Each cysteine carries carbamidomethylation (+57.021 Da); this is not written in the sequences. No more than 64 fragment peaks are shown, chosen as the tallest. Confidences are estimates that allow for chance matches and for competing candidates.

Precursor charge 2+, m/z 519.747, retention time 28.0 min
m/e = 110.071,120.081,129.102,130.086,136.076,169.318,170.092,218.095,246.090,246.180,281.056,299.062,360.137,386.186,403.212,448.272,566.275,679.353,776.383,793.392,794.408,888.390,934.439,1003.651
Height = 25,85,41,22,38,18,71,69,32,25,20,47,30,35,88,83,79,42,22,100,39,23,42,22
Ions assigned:
403.212  y3
566.275  y4
679.353  y5
793.392  y6
246.090  b2
360.137  b3
386.186  y3-NH3
776.383  y6-NH3
218.095  a2
136.076  immonium Y
Matches:
- NMNIYPMR: 99%
Mods: none
Theoretical neutral mass: 1037.4787 Da

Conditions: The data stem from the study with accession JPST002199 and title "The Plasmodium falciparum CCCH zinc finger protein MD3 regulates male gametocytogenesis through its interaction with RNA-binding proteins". Recorded for this sample: organism: Plasmodium falciparum. The sample was digested using trypsin. The technique used to fragment the peptides was HCD.